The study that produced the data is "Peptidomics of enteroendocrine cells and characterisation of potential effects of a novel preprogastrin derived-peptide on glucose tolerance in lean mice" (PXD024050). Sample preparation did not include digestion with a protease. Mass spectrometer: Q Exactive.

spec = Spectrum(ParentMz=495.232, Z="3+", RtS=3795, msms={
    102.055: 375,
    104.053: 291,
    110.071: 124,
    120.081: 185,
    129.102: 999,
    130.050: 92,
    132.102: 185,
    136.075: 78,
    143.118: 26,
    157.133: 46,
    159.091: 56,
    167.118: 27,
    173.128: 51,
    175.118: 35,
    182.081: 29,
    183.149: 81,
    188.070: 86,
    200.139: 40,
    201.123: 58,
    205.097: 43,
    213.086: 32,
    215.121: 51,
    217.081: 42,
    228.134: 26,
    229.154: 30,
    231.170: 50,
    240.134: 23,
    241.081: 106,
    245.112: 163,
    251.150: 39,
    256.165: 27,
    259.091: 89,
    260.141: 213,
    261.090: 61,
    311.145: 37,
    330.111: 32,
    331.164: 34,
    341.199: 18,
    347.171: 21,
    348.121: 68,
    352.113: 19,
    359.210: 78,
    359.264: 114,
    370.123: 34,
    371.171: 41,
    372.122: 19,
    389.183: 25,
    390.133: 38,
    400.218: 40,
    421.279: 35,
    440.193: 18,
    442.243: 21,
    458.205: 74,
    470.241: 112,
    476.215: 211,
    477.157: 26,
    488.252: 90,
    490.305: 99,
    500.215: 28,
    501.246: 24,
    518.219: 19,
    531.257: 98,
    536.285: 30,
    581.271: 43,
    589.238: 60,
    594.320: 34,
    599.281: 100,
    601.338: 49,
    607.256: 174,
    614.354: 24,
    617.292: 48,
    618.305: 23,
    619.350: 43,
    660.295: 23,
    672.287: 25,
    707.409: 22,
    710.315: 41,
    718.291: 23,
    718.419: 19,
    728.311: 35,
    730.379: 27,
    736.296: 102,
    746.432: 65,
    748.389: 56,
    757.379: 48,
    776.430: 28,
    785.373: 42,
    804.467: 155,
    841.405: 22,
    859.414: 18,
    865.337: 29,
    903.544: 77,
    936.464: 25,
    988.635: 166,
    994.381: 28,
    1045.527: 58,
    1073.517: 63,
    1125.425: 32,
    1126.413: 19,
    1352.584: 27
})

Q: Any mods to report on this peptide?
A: No modification to report.

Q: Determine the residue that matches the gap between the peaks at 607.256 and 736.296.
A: Observed difference: 129.040. Matching residue: glutamate (E). Residue mass: 129.043.

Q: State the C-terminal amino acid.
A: L/I, that is, leucine or isoleucine.

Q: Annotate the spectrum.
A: imm. E (102.06); imm. M (104.05); y1 (132.10); y2 (231.17); b2 (260.14); MSE-H2O internal (330.11); b3 (347.17); MSE internal (348.12); MKV internal (359.21); y3 (359.26); EMK-H2O internal (371.17); EME-H2O internal (372.12); EMK internal (389.18); EME internal (390.13); b4-H2O (458.21); b4 (476.22); EMKV internal (488.25); y4 (490.31); y5-H2O (601.34); b5 (607.26); y5 (619.35); b6-H2O (718.29); y6-H2O (730.38); b6 (736.30); y6 (748.39); y7-H2O (859.41); b7 (865.34); b8 (994.38); b9 (1125.43); b11 (1352.58)

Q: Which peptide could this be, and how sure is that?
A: {"KMSEMEEEMKVL": 0.99}

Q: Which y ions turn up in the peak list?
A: y1, y2, y3, y4, y5 and y6.

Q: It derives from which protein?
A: Protein phosphatase 1 regulatory subunit 12B (Ppp1r12b, Q8BG95), residues 939 to 950.

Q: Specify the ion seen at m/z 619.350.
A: The peak at m/z 619.350 is the ion y5, which here means the last 5 residues (EMKVL), charge 1+.

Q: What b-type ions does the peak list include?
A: b2, b3, b4, b5, b6, b7, b8, b9 and b11.